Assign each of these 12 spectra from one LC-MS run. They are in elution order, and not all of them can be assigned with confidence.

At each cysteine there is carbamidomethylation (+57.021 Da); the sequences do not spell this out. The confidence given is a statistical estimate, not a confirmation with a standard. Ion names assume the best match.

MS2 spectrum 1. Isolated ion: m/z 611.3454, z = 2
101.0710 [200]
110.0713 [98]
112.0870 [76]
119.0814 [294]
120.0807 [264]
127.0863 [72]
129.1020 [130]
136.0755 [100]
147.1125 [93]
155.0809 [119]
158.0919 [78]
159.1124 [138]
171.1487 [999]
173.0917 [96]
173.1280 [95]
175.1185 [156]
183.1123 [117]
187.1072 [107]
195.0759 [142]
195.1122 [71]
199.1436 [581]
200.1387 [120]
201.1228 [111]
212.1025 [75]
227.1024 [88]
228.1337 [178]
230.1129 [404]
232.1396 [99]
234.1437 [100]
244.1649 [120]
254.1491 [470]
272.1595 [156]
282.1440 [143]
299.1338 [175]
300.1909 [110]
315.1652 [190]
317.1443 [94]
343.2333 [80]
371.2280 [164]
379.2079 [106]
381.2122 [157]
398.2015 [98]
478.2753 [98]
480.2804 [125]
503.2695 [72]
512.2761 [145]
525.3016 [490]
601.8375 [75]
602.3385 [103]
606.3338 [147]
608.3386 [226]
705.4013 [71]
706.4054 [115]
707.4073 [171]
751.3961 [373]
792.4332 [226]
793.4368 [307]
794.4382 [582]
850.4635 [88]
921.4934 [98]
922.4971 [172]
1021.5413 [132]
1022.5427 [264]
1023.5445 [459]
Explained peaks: 175.1185 y(1); 232.1396 y(2); 379.2079 y(3); 478.2753 y(4); 606.3338 y(5); 705.4013 y(6); 792.4332 y(7); 1021.5413 y(9); 199.1436 b(2); 300.1909 b(3); 158.0919 y(1)-NH3; 171.1487 a(2); 299.1338 int. TQS-H2O; 315.1652 int. QSV; 317.1443 int. TQS; 101.0710 imm. Q; 112.0870 imm. R-NH3; 120.0807 imm. F; 706.4054 y(6) M+1; 707.4073 y(6) M+2; 793.4368 y(7) M+1; 794.4382 y(7) M+2; 1022.5427 y(9) M+1; 1023.5445 y(9) M+2
Leading candidate: VVTQSVQVFGR with an M+2 precursor (near certain, 99%)
Modifications: none; Molecular formula: C54H90N16O16; Matched intensity: 48%; Bond coverage: 9 of 10; Stretches of unproven order: none

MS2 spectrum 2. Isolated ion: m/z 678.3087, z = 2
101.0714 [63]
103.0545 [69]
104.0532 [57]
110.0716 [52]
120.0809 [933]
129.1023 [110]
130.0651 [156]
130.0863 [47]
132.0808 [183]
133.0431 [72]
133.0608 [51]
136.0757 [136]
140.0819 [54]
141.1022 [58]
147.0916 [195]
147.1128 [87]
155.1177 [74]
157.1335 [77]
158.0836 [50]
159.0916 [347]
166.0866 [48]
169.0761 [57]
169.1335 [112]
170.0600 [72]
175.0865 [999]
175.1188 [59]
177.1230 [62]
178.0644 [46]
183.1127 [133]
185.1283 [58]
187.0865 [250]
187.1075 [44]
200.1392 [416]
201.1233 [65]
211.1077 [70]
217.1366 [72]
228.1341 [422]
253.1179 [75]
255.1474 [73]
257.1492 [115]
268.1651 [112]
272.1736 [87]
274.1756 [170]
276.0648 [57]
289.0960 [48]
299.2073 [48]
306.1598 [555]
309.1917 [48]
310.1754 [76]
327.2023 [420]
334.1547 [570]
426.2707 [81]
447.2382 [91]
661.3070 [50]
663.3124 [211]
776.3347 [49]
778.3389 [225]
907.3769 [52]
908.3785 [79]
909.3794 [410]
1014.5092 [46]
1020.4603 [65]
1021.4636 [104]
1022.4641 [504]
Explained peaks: 175.1188 y(1); 272.1736 y(2); 661.3070 y(5); 776.3347 y(6); 907.3769 y(7); 1020.4603 y(8); 334.1547 b(2); 447.2382 b(3); 255.1474 y(2)-NH3; 306.1598 a(2); 101.0714 imm. Q; 104.0532 imm. M; 120.0809 imm. F; 133.0431 imm. C(cam); 159.0916 imm. W; 908.3785 y(7) M+1; 909.3794 y(7) M+2; 1021.4636 y(8) M+1; 1022.4641 y(8) M+2
Leading candidate: FWLMDCQTPR with an M+2 precursor (likely, 80%)

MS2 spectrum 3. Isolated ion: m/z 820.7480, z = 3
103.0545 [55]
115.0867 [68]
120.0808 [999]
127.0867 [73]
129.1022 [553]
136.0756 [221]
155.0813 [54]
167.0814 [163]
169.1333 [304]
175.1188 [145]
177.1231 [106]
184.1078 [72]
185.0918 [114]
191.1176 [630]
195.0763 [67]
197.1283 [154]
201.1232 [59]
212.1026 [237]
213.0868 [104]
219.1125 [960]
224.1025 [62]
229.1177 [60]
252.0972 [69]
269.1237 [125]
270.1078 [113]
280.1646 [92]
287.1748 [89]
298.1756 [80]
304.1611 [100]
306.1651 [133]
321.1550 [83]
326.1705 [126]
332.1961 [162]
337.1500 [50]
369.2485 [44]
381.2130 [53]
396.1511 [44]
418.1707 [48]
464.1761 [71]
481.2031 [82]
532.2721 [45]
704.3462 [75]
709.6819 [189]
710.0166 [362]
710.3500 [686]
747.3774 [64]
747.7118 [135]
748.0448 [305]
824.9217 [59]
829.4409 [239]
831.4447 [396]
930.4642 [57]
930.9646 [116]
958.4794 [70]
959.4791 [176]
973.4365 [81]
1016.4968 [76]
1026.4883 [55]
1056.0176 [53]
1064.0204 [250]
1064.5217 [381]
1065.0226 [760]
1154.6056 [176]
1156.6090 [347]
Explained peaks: 175.1188 y(1); 304.1611 y(2); 532.2721 y(4); 829.4409 y(7); 958.4794 y(8); 1154.6056 y(10); 1064.0204 y(20)^2+; 709.6819 y(20)^3+; 747.3774 y(21)^3+; 219.1125 b(2); 332.1961 b(3); 191.1176 a(2); 269.1237 int. PNG; 270.1078 int. GPD; 280.1646 int. PSL-H2O; 298.1756 int. PSL; 326.1705 int. PVE; 481.2031 int. PNGPD; 120.0808 imm. F; 136.0756 imm. Y; 710.0166 y(20)^3+ M+1; 710.3500 y(20)^3+ M+2; 747.7118 y(21)^3+ M+1; 748.0448 y(21)^3+ M+2; 959.4791 y(8) M+1; 1064.5217 y(20)^2+ M+1; 1065.0226 y(20)^2+ M+2
Leading candidate: FALPNGPDGSGYKPVEPSLVEER with an M+2 precursor (very likely, 85%)
Modifications: none; Molecular formula: C110H168N28O36; Matched intensity: 64%; Bond coverage: 8 of 22; Stretches of unproven order: F1-A2, P4-K13, P14-V15, P17-L19, V20-E21

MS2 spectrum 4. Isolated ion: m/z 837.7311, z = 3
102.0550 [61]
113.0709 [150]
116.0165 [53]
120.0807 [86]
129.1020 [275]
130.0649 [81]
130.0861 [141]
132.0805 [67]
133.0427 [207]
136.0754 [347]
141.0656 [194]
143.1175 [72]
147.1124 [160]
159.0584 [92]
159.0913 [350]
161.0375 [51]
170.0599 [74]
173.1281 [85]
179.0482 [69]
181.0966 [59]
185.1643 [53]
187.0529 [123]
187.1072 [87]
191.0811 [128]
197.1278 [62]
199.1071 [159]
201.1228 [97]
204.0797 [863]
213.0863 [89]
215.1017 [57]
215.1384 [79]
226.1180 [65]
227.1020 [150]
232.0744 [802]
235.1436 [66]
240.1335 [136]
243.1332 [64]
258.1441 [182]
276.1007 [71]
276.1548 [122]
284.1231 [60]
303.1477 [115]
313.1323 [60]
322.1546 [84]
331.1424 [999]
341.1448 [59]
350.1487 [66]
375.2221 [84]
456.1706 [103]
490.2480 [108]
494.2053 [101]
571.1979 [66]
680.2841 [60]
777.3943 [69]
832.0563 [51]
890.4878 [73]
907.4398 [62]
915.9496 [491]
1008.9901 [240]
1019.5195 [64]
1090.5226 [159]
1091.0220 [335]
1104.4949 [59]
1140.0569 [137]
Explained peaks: 147.1124 y(1); 276.1548 y(2); 375.2221 y(3); 490.2480 y(4); 777.3943 y(7); 890.4878 y(8); 1019.5195 y(9); 915.9496 y(16)^2+; 1008.9901 y(17)^2+; 1090.5226 y(18)^2+; 1140.0569 y(19)^2+; 232.0744 b(2); 331.1424 b(3); 494.2053 b(4); 680.2841 b(5); 129.1020 y(1)-H2O; 130.0861 y(1)-NH3; 258.1441 y(2)-H2O; 907.4398 y(16)-NH3^2+; 313.1323 b(3)-H2O; 133.0427 a(1); 204.0797 a(2); 303.1477 a(3); 173.1281 int. LS-CO; 187.1072 int. VD-CO; 199.1071 int. PE-CO; 201.1228 int. LS; 215.1017 int. VD; 215.1384 int. LE-CO; 227.1020 int. PE; 243.1332 int. LE; 322.1546 int. YW-CO; 341.1448 int. PEN; 350.1487 int. YW; 456.1706 int. PEND; 571.1979 int. PENDD; 102.0550 imm. E; 136.0754 imm. Y; 159.0913 imm. W; 1091.0220 y(18)^2+ M+1
Leading candidate: CAVYWPENDDKLELSTVDVEK with an M+1 precursor (near certain, 99%)
Modifications: only the fixed ones; Molecular formula: C110H168N26O39S; Matched intensity: 80%; Bond coverage: 11 of 20; Stretches of unproven order: C1-A2, P6-L12, S15-V17

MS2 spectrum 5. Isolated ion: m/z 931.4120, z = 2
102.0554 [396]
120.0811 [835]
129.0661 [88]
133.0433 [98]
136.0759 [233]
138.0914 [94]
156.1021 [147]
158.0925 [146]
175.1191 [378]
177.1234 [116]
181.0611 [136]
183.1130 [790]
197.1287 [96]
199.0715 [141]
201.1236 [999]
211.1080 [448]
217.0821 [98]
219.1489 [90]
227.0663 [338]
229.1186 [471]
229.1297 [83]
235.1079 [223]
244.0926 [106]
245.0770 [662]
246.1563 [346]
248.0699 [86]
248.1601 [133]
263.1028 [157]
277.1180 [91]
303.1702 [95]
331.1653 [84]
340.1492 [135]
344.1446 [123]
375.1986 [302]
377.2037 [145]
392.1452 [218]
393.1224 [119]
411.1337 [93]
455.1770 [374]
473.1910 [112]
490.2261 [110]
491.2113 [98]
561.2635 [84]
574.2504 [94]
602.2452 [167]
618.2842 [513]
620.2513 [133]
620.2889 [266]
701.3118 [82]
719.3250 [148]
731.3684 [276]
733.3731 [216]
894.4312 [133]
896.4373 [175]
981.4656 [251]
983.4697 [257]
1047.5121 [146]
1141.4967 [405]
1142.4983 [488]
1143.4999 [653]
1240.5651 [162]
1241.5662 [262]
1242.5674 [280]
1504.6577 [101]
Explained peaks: 175.1191 y(1); 246.1563 y(2); 375.1986 y(3); 490.2261 y(4); 561.2635 y(5); 618.2842 y(6); 731.3684 y(7); 894.4312 y(8); 981.4656 y(9); 1141.4967 y(10); 1240.5651 y(11); 229.1186 b(2); 473.1910 b(4); 620.2513 b(5); 719.3250 b(6); 158.0925 y(1)-NH3; 229.1297 y(2)-NH3; 211.1080 b(2)-H2O; 340.1492 b(3)-H2O; 455.1770 b(4)-H2O; 602.2452 b(5)-H2O; 701.3118 b(6)-H2O; 102.0554 a(1); 201.1236 a(2); 129.0661 int. GA; 217.0821 int. ED-CO; 227.0663 int. ED-H2O; 235.1079 int. DF-CO; 244.0926 int. GAD; 245.0770 int. ED; 248.0699 int. CS; 263.1028 int. DF; 344.1446 int. VED; 392.1452 int. EDF; 393.1224 int. CSY-H2O; 411.1337 int. CSY; 491.2113 int. VEDF; 120.0811 imm. F; 133.0433 imm. C(cam); 136.0759 imm. Y; 1142.4983 y(10) M+1; 1143.4999 y(10) M+2; 1241.5662 y(11) M+1; 1242.5674 y(11) M+2
Leading candidate: EVEDFVCSYLGADEAR with an M+2 precursor (near certain, 99%)
Modifications: only the fixed ones; Molecular formula: C79H118N20O30S; Matched intensity: 78%; Bond coverage: 13 of 15; Stretches of unproven order: E1-V2, E3-D4

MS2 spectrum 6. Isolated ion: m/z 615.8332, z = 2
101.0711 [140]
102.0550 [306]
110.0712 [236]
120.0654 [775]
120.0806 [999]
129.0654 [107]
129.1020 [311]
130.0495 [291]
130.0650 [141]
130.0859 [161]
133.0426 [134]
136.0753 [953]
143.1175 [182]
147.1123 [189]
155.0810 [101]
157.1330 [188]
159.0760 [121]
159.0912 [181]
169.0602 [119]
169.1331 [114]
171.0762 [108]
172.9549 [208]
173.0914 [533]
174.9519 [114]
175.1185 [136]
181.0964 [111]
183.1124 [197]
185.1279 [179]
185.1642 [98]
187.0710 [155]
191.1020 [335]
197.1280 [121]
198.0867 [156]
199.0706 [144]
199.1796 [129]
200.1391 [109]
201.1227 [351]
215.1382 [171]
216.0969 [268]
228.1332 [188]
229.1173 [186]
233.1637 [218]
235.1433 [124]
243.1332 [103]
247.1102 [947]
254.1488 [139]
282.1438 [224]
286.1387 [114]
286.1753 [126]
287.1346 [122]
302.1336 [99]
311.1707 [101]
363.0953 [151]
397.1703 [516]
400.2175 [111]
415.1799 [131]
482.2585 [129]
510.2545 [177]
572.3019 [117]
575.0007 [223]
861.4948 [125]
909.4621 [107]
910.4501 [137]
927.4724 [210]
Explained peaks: 120.0654 y(1); 191.1020 y(2); 187.0710 b(2); 415.1799 b(4); 927.4724 b(9); 173.0914 y(2)-H2O; 286.1753 y(3)-H2O; 572.3019 y(6)-H2O; 169.0602 b(2)-H2O; 282.1438 b(3)-H2O; 397.1703 b(4)-H2O; 510.2545 b(5)-H2O; 909.4621 b(9)-H2O; 910.4501 b(9)-NH3; 102.0550 a(1); 159.0760 a(2); 286.1387 int. GLD; 287.1346 int. NTA; 400.2175 int. LNTA
Leading candidate: EGLDLLNTAIAT (very likely, 90%)
Modifications: none; Molecular formula: C53H91N13O20; Matched intensity: 31%; Bond coverage: 5 of 11; Stretches of unproven order: E1-G2, L3-D4, L5-A9

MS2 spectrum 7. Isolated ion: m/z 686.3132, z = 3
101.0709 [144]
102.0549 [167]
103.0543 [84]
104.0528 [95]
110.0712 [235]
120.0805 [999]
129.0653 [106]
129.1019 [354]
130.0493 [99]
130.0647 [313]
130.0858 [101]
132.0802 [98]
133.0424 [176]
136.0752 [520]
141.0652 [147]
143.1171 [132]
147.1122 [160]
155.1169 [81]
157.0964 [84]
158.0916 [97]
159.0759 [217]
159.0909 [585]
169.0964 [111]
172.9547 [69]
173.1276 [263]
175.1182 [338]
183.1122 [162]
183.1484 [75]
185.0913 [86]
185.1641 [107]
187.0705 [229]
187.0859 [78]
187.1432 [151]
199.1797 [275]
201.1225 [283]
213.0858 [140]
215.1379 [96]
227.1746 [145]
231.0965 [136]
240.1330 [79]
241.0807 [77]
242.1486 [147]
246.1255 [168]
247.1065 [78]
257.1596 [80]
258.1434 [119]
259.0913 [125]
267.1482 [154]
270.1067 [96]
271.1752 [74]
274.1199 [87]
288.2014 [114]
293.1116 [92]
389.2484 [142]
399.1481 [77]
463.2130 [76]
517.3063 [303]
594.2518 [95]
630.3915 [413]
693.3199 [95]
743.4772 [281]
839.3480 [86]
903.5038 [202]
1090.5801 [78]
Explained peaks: 175.1182 y(1); 288.2014 y(2); 389.2484 y(3); 517.3063 y(4); 630.3915 y(5); 743.4772 y(6); 903.5038 y(7); 187.0705 b(2); 158.0916 y(1)-NH3; 271.1752 y(2)-NH3; 270.1067 b(3)-H2O; 399.1481 b(4)-H2O; 159.0759 a(2); 101.0709 imm. Q; 102.0549 imm. E; 133.0424 imm. C(cam); 136.0752 imm. Y; 159.0909 imm. W
Leading candidate: GETEEEYEWCILQTLR with an M+1 precursor (very likely, 90%)
Modifications: only the fixed ones; Molecular formula: C89H134N22O32S; Matched intensity: 38%; Bond coverage: 8 of 15; Stretches of unproven order: G1-E2, T3-W9

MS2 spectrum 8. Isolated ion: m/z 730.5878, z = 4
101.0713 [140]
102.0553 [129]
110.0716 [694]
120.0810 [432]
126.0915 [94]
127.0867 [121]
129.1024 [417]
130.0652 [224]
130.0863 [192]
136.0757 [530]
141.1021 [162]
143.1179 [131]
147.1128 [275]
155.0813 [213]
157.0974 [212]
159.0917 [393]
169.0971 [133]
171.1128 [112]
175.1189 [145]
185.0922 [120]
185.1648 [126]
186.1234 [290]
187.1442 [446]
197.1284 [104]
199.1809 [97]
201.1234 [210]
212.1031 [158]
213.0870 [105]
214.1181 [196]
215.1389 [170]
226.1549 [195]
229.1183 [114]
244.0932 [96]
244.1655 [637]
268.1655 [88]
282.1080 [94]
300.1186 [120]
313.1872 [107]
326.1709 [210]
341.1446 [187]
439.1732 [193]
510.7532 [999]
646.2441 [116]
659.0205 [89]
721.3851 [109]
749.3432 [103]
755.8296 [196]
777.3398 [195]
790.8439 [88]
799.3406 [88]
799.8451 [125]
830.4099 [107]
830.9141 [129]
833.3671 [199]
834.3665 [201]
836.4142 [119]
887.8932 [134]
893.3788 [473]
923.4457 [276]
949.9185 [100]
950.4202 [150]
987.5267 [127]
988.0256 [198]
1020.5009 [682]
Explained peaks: 147.1128 y(1); 244.1655 y(2); 721.3851 y(7); 836.4142 y(8); 923.4457 y(9); 1020.5009 y(10); 510.7532 y(10)^2+; 439.1732 b(3); 755.8296 b(12)^2+; 799.3406 b(13)^2+; 893.3788 b(15)^2+; 949.9185 b(16)^2+; 129.1024 y(1)-H2O; 130.0863 y(1)-NH3; 226.1549 y(2)-H2O; 143.1179 int. GI-CO; 157.0974 int. PS-CO; 171.1128 int. GI; 185.0922 int. PS; 212.1031 int. PN; 244.0932 int. NE; 268.1655 int. GIP; 282.1080 int. PSD-H2O; 300.1186 int. PSD; 341.1446 int. PNE; 102.0553 imm. E; 110.0716 imm. H; 136.0757 imm. Y; 159.0917 imm. W; 799.8451 b(13)^2+ M+1; 950.4202 b(16)^2+ M+1
Leading candidate: DWHCGTKPNEWVSMGIPSDGSYGIPK with an M+1 precursor (very likely, 90%)
Modifications: only the fixed ones; Molecular formula: C129H188N34O40S2; Matched intensity: 60%; Bond coverage: 10 of 25; Stretches of unproven order: D1-H3, C4-V12, M14-G15, G20-I24

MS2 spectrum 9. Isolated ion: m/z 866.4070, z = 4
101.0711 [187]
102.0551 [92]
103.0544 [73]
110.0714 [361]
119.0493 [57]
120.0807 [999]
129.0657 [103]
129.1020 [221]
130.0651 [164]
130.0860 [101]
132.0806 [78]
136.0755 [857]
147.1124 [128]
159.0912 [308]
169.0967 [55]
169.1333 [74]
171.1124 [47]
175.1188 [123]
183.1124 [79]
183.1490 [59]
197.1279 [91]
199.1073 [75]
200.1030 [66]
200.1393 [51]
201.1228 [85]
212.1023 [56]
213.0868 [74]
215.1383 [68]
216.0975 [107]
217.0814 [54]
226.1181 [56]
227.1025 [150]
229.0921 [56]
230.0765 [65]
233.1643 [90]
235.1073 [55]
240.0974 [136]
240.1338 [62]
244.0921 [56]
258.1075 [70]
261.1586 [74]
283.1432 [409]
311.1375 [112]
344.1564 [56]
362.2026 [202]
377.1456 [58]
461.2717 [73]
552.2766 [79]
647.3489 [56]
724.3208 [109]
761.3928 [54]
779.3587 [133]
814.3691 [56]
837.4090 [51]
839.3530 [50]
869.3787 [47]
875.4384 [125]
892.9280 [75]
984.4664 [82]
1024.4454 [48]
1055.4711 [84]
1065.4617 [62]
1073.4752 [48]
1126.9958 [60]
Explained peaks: 147.1124 y(1); 362.2026 y(3); 461.2717 y(4); 647.3489 y(5); 761.3928 y(6); 875.4384 y(7); 311.1375 b(2); 1073.4752 b(18)^2+; 129.1020 y(1)-H2O; 130.0860 y(1)-NH3; 283.1432 a(2); 171.1124 int. VA; 197.1279 int. TL-H2O; 200.1030 int. AQ; 215.1383 int. TL; 216.0975 int. QS; 229.0921 int. NN; 235.1073 int. SF; 240.0974 int. EQ-H2O; 244.0921 int. NE; 258.1075 int. EQ; 344.1564 int. QSQ; 101.0711 imm. Q; 102.0551 imm. E; 110.0714 imm. H; 120.0807 imm. F; 136.0755 imm. Y; 159.0912 imm. W
Leading candidate: FYYGETLHSFSNEQSQQVAQEINNWVSQK with an M+1 precursor (very likely, 90%)
Modifications: none; Molecular formula: C154H221N41O51; Matched intensity: 65%; Bond coverage: 8 of 28; Stretches of unproven order: F1-Y2, Y3-V18, A19-I22, S27-Q28

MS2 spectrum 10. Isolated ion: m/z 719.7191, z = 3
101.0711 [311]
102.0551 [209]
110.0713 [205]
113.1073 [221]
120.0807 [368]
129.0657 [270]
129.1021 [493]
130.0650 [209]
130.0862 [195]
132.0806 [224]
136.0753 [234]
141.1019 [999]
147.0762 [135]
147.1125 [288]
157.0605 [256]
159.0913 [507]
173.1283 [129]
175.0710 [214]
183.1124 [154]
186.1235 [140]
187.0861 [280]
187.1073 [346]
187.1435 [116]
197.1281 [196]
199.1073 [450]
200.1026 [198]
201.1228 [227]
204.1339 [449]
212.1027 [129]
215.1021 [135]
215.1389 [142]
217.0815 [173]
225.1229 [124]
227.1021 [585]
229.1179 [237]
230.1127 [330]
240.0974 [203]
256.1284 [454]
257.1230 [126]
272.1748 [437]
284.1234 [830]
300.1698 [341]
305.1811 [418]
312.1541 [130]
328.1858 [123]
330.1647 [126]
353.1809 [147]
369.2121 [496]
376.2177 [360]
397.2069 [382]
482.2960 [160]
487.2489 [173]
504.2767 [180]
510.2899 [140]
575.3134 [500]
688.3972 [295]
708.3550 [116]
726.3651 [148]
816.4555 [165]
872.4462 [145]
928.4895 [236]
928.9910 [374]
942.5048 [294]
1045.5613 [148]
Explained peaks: 147.1125 y(1); 708.3550 y(12)^2+; 928.4895 y(16)^2+; 300.1698 b(2); 129.1021 y(1)-H2O; 130.0862 y(1)-NH3; 272.1748 a(2); 101.0711 imm. Q; 102.0551 imm. E; 159.0913 imm. W; 928.9910 y(16)^2+ M+1
Leading candidate: LWLDVLDSSLNELEQRPK with an M+2 precursor (toss-up, 50%)

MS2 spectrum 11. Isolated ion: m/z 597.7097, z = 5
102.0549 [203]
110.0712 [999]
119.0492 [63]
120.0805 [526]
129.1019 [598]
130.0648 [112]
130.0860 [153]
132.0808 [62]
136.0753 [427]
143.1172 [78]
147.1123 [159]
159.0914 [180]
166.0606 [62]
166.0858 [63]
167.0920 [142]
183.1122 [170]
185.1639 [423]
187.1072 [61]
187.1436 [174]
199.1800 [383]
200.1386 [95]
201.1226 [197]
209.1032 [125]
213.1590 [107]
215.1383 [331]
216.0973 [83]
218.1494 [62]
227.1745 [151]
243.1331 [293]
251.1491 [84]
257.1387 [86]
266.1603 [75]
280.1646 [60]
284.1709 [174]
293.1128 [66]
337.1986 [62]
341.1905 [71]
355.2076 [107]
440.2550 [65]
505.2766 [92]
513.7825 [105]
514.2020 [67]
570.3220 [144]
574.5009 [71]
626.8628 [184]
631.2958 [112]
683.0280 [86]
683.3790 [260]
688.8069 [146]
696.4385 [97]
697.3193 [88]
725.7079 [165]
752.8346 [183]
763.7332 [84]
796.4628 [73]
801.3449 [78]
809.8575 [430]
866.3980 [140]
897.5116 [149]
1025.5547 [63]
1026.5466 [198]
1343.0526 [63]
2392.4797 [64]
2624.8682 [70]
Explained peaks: 147.1123 y(1); 218.1494 y(2); 355.2076 y(3); 683.3790 y(6); 796.4628 y(7); 266.1603 y(7)^3+; 897.5116 y(8); 1026.5466 y(9); 513.7825 y(9)^2+; 570.3220 y(10)^2+; 626.8628 y(11)^2+; 631.2958 b(10)^2+; 688.8069 b(11)^2+; 752.8346 b(12)^2+; 809.8575 b(13)^2+; 866.3980 b(14)^2+; 129.1019 y(1)-H2O; 130.0860 y(1)-NH3; 200.1386 y(2)-H2O; 201.1226 y(2)-NH3; 337.1986 y(3)-H2O; 440.2550 y(8)-H2O^2+; 801.3449 b(13)-NH3^2+; 187.1436 int. TL-CO; 199.1800 int. II-CO; 209.1032 int. HA; 215.1383 int. TL; 216.0973 int. TN; 227.1745 int. II; 243.1331 int. IE; 251.1491 int. LH; 293.1128 int. YE; 514.2020 int. HFND; 102.0549 imm. E; 110.0712 imm. H; 120.0805 imm. F; 136.0753 imm. Y
Leading candidate: KYEVDEVHFNDQNIIIETLTNLHAK with an M+1 precursor (near certain, 99%)
Modifications: none; Molecular formula: C133H207N35O43; Matched intensity: 73%; Bond coverage: 13 of 24; Stretches of unproven order: K1-N10, T20-L22

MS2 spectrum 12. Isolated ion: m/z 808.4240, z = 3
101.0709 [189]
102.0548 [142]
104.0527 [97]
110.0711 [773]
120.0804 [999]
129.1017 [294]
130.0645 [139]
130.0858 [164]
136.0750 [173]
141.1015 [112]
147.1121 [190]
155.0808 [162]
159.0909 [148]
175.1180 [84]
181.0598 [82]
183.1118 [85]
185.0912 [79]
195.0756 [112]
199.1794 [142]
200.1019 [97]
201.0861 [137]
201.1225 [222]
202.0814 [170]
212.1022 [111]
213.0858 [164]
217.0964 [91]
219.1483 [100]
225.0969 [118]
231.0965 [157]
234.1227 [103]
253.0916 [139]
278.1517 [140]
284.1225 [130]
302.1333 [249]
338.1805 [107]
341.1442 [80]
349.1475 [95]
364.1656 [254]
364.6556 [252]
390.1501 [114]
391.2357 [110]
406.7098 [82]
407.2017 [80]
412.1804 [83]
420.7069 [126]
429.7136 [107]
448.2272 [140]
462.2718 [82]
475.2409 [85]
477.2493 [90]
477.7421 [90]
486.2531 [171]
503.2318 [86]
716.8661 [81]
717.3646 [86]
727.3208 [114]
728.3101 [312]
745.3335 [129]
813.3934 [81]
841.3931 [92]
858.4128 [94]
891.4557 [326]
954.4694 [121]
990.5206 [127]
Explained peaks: 147.1121 y(1); 278.1517 y(2); 391.2357 y(3); 462.2718 y(4); 891.4557 y(8); 990.5206 y(9); 745.3335 b(6); 858.4128 b(7); 429.7136 b(7)^2+; 486.2531 b(8)^2+; 716.8661 b(12)^2+; 129.1017 y(1)-H2O; 130.0858 y(1)-NH3; 225.0969 b(2)-H2O; 338.1805 b(3)-H2O; 475.2409 b(4)-H2O; 727.3208 b(6)-H2O; 728.3101 b(6)-NH3; 364.1656 b(6)-H2O^2+; 364.6556 b(6)-NH3^2+; 841.3931 b(7)-NH3; 420.7069 b(7)-H2O^2+; 954.4694 b(8)-NH3; 477.2493 b(8)-H2O^2+; 477.7421 b(8)-NH3^2+; 101.0709 a(1); 183.1118 int. LS-H2O; 200.1019 int. AQ; 201.0861 int. EA; 201.1225 int. LS; 202.0814 int. SN; 213.0858 int. TE-H2O; 231.0965 int. TE; 253.0916 int. HD; 284.1225 int. TEA-H2O; 302.1333 int. TEA; 349.1475 int. SNF; 390.1501 int. HHD; 503.2318 int. LHHD; 102.0548 imm. E; 104.0527 imm. M; 110.0711 imm. H; 120.0804 imm. F; 717.3646 b(12)^2+ M+1
Leading candidate: QNLHHDILLSNFVAQTEALMK with an M+1 precursor (very likely, 90%)
Modifications: none; Molecular formula: C107H172N30O32S; Matched intensity: 78%; Bond coverage: 9 of 20; Stretches of unproven order: Q1-D6, L9-F12, A14-E17

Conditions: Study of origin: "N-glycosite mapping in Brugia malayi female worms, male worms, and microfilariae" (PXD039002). The biological material was derived from Brugia malayi. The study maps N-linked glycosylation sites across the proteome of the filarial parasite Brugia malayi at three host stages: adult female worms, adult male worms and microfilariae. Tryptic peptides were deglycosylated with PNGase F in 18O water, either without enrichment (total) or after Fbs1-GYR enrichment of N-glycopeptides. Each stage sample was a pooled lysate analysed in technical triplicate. Conditions of this sample: material: microfilariae; time: microfilariae; treatment: PNGase F deglycosylation in 18O water; extract: total tryptic peptides (no enrichment). Digestion of the proteins employed trypsin. MS2 spectra: HCD, acquired on Q Exactive.